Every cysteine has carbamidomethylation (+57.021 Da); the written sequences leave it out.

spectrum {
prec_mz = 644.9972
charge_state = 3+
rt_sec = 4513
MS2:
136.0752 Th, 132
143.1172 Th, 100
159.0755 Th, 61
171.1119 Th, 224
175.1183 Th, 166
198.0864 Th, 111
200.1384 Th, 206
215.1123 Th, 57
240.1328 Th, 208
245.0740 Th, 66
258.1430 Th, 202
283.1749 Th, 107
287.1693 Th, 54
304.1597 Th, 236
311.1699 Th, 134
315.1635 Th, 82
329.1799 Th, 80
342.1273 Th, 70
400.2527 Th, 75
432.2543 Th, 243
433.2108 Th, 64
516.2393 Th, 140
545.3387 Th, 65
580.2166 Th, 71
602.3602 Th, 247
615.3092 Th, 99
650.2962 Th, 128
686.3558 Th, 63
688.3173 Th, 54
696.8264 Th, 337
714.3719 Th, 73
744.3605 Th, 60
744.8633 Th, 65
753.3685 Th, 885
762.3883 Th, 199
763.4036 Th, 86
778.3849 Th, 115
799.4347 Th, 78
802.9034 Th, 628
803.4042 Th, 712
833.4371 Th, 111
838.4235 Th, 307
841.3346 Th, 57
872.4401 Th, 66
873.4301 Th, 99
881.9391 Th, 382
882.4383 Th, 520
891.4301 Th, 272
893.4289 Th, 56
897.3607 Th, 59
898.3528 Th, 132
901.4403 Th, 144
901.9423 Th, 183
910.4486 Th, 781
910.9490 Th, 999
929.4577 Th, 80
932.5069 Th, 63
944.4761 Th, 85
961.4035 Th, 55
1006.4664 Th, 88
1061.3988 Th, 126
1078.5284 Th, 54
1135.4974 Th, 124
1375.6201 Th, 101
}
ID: LGSAVITREDECGLSLGR (prob. 99%)
Calculated monoisotopic mass: 1931.9735 Da; Intensity explained: 75%; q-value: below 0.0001; Protein: Delta-1-pyrroline-5-carboxylate synthase (MEDL_37784, A0A8S3T1Z1)
Assignments:
- y1, 175.1183
- y4, 432.2543
- y5, 545.3387
- y6, 602.3602
- y7, 762.3883
- y8, 891.4301
- y9, 1006.4664
- y10, 1135.4974
- y12++, 696.8264
- y13++, 753.3685
- y14++, 802.9034
- y15++, 838.4235
- y16++, 881.9391
- y17++, 910.4486
- b2, 171.1119
- b3, 258.1430
- b4, 329.1799
- y2-NH3, 215.1123
- y12-NH3, 1375.6201
- y12-NH3++, 688.3173
- y13-H2O++, 744.3605
- y17-H2O++, 901.4403
- y17-NH3++, 901.9423
- b3-H2O, 240.1328
- b4-H2O, 311.1699
- a2, 143.1172
- int(SA), 159.0755
- int(ED), 245.0740
- int(GSAV), 315.1635
- y13-H2O++ 13C, 744.8633
- y14++ 13C, 803.4042
- y16++ 13C, 882.4383
- y17++ 13C, 910.9490

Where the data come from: Sampled organism(s): Mytilus edulis. The sample: material: digestive gland mitochondria; extract: phosphoprotein enrichment; treatment: hypoxia-reoxygenation (10 min anoxia, 15 min reoxygenation). Proteins were cut into peptides with trypsin. Measurements were performed with Q Exactive as the instrument.